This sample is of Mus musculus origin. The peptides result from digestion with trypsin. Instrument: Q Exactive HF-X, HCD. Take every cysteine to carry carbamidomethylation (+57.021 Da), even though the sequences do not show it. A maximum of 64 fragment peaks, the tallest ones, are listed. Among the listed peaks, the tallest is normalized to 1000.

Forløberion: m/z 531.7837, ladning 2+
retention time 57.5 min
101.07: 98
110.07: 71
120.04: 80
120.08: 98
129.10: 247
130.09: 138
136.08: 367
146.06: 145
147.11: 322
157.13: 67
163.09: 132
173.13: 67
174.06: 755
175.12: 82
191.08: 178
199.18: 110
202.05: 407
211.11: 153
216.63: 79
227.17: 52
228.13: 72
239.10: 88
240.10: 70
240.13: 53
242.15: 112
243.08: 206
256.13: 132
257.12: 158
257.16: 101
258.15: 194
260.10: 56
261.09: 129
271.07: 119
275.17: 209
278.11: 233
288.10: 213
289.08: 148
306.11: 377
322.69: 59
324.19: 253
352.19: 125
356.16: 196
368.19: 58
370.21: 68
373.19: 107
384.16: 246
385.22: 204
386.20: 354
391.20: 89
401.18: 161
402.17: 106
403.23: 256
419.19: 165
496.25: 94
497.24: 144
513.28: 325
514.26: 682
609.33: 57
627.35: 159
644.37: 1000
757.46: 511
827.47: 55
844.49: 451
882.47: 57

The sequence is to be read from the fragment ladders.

With m/z 531.7837 and charge 2+, the precursor has a neutral mass of 1061.553 Da.

y series (read from the C-terminus; start 19.018, water plus a proton):
y1 147.11: +128.09 = K
y2 275.17: +128.06 = Q
y3 403.23: +128.06 = Q
y5 644.37: +241.14 = possibly L/I + Q (order not shown)
y6 757.46: +113.09 = L/I
y7 844.49: +87.03 = S
The last y ion falls 218.07 short of MH+, which corresponds to possibly A + M(+15.99), or M + S (order not shown)

b series (read from the N-terminus; start 1.007, a proton):
b ion 306.11: +305.10 = a gap of unknown composition
b ion 419.19: +113.08 = L/I

Result: (218.07 Da)SL(241.14 Da)QQK, incomplete where a mass is shown. L = Leu or Ile.

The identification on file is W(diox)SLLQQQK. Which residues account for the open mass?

W(diox) weighs 218.069, for the gap of 218.07.
LQ weighs 241.143, for the gap of 241.14.
The whole peptide comes to 1061.551 Da, against 1061.553 measured.

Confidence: 90%
Fragment annotation: immonium Q (101.07), y1-H2O (129.10), y1-NH3 (130.09), y1 (147.11), a1 (191.08), internal LL-CO (199.18), internal LL (227.17), internal LQ (242.15), internal QQ (257.12), y2-NH3 (258.15), y2 (275.17), a2 (278.11), b2-H2O (288.10), b2 (306.11), y5++ (322.69), internal LQQ (370.21), y3-H2O (385.22), y3-NH3 (386.20), a3 (391.20), b3-H2O (401.18), y3 (403.23), b3 (419.19), y4-H2O (513.28), b4-H2O (514.26), y5-NH3 (627.35), y5 (644.37), y6 (757.46), y7-NH3 (827.47), y7 (844.49)